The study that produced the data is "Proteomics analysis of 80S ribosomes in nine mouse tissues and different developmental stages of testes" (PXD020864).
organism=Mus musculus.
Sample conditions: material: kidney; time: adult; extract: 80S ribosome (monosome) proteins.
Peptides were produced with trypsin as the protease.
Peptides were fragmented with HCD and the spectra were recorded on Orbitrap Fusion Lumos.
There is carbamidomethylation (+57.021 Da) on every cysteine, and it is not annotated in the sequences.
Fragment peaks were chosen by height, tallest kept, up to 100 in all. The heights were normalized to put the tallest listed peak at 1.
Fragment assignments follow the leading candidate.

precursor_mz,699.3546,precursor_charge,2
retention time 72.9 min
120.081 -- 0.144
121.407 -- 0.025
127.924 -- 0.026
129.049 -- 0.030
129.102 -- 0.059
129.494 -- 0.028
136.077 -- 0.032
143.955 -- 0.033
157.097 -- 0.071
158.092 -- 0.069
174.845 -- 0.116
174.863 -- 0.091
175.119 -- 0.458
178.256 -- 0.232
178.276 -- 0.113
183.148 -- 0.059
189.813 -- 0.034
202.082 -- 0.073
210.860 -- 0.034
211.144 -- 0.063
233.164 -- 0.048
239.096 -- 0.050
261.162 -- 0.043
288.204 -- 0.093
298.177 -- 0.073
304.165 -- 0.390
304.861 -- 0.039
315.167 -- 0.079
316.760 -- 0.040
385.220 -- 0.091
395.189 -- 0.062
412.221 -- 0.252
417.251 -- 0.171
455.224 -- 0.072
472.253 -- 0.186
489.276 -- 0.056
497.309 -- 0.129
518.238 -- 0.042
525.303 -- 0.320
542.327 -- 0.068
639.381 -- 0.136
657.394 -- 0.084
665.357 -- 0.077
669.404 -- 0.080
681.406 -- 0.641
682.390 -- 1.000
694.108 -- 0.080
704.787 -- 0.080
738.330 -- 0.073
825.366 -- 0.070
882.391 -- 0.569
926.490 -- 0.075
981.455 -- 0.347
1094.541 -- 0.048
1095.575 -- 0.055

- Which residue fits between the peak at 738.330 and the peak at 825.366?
  Gap: 87.036 | Match: serine (S) | Residue mass: 87.032

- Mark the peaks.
  * 120.081 = F immonium
* 129.102 = a1
* 157.097 = b1
* 158.092 = y1-NH3
* 175.119 = y1
* 304.165 = b2
* 417.251 = b3
* 738.330 = y7
* 825.366 = y8
* 882.391 = y9
* 981.455 = y10
* 1094.541 = y11

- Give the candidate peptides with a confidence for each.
  [+43.0058]-LFIVGSNSSSSTR
P(correct): 85%